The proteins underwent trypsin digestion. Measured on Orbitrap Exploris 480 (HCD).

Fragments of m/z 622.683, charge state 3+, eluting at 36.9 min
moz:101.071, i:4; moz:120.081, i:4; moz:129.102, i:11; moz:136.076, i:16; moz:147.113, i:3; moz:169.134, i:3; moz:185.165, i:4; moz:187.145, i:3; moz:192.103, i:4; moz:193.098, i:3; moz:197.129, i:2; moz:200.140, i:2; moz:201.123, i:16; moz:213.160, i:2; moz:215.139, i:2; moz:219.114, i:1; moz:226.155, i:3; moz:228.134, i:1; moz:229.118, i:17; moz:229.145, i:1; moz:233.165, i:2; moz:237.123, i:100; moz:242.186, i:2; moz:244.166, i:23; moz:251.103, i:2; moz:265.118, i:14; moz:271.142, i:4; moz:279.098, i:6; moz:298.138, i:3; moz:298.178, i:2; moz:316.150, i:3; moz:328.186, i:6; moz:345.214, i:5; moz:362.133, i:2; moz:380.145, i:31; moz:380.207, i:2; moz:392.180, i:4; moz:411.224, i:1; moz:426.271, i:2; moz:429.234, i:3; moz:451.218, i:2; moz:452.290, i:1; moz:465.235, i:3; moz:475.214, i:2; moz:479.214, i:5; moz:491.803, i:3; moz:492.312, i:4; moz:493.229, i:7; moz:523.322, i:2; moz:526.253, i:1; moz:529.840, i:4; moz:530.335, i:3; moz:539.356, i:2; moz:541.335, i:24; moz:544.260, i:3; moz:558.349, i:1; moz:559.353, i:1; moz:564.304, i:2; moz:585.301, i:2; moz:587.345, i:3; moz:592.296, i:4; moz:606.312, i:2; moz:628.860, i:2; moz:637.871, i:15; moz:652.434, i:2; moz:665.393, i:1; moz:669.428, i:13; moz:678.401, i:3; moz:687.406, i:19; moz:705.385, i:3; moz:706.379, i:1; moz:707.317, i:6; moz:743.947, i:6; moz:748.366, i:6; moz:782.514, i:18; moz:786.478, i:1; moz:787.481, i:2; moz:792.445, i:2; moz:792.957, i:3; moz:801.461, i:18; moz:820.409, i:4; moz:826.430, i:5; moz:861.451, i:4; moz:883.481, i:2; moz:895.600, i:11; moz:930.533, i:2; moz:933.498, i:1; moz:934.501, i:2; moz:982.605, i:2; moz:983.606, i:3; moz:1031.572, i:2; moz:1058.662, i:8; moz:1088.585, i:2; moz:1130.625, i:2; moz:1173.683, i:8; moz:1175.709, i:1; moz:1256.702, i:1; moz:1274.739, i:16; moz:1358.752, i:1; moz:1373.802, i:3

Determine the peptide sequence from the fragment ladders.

For the precursor at m/z 622.683 in charge state 3+, the neutral mass is 1865.027 Da.

y ladder (C-terminus first), start = water + proton (19.018):
y1 147.113: +128.095 = K
y2 244.166: +97.053 = P
y3 345.214: +101.048 = T
y5 541.335: +196.121 = tentatively P + V, order unknown
y6 669.428: +128.093 = K
y7 782.514: +113.086 = L/I
y8 895.600: +113.086 = L/I
y9 1058.662: +163.062 = Y
y10 1173.683: +115.021 = D
y11 1274.739: +101.056 = T
y12 1373.802: +99.063 = V
Remainder from the last y ion to MH+: 492.23 = a gap, left open

b ladder as read from the N-terminus, with a proton (1.007) as the base:
b2 265.118: +264.111 = tentatively T + Y, order unknown
b3 380.145: +115.027 = D
b4 493.229: +113.084 = L/I
b5 592.296: +99.067 = V

Sequence with mass gaps: <gap 264.111>DLVTDYLLK<gap 196.121>TPK. L is written for L/I.

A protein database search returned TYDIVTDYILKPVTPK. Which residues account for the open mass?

The gap of 264.111 is TY, calculated 264.111.
The gap of 196.121 is PV, calculated 196.121.
The peptide's calculated mass is 1865.019 Da.

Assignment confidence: confident
Fragment matches: y1+ = 147.113; y2+ = 244.166; y3+ = 345.214; y5+ = 541.335; y6+ = 669.428; y7+ = 782.514; y8+ = 895.600; y9+ = 1058.662; y9++ = 529.840; y10+ = 1173.683; y10++ = 587.345; y11+ = 1274.739; y11++ = 637.871; y12+ = 1373.802; y12++ = 687.406; y13++ = 743.947; y14++ = 801.461; b2+ = 265.118; b3+ = 380.145; b4+ = 493.229; b5+ = 592.296; y1-H2O+ = 129.102; y2-H2O+ = 226.155; y3-NH3+ = 328.186; y4-H2O+ = 426.271; y5-H2O+ = 523.322; y11-H2O++ = 628.860; y12-H2O++ = 678.401; b3-H2O+ = 362.133; b4-H2O+ = 475.214; a2+ = 237.123; a4+ = 465.235; a5+ = 564.304; internal PV-CO = 169.134; internal IV-CO = 185.165; internal PV = 197.129; internal VT = 201.123; internal IV = 213.160; internal DI = 229.118; internal LK = 242.186; internal YD-CO = 251.103; internal YD = 279.098; internal VTD-H2O = 298.138; internal PVT = 298.178; internal VTD = 316.150; internal YDI = 392.180; internal DIVT = 429.234; internal VTDY = 479.214; immonium Y = 136.076